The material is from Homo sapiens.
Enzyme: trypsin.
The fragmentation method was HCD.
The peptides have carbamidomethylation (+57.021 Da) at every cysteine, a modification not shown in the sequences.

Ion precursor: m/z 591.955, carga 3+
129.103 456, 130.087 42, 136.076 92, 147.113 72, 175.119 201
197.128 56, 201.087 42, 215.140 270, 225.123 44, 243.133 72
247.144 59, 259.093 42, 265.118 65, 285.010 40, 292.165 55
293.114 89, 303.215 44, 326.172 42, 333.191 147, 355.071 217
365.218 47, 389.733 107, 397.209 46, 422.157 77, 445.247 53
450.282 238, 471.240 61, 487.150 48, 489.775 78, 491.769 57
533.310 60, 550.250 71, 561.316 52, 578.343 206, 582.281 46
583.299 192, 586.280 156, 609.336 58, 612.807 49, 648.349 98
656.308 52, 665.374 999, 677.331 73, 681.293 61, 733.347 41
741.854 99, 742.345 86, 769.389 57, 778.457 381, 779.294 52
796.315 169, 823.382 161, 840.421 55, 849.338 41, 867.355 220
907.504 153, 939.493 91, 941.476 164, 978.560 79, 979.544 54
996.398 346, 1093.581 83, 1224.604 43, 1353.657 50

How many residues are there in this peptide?
Residues: 14.

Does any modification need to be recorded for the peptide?
Yes, as follows: deamidation on N6.

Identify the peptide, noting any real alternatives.
KYEEMN[+0.9840]AEISQFKR (99%)

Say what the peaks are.
136.076 = Y immonium, 175.119 = y(1), 201.087 = AE internal, 215.140 = EI-CO internal, 225.123 = EI-H2O internal, 243.133 = EI internal, 259.093 = EE internal, 265.118 = YE-CO internal, 292.165 = b(2), 293.114 = YE internal, 303.215 = y(2), 333.191 = y(5)++, 389.733 = y(6)++, 422.157 = YEE internal, 445.247 = y(7)-H2O++, 450.282 = y(3), 489.775 = y(8)++, 550.250 = b(4), 561.316 = y(4)-NH3, 578.343 = y(4), 586.280 = precursor-NH3+++, 612.807 = y(10)++, 648.349 = y(5)-NH3, 665.374 = y(5), 677.331 = y(11)++, 681.293 = b(5), 733.347 = y(12)-NH3++, 741.854 = y(12)++, 778.457 = y(6), 779.294 = b(6)-NH3, 796.315 = b(6), 823.382 = y(13)++, 849.338 = b(7)-H2O, 867.355 = b(7), 907.504 = y(7), 996.398 = b(8), 1093.581 = y(9), 1224.604 = y(10), 1353.657 = y(11)

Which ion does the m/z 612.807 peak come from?
Ion: y(10)++. m/z: 612.807. Corresponds to the last 10 residues (MNAEISQFKR), charge 2+.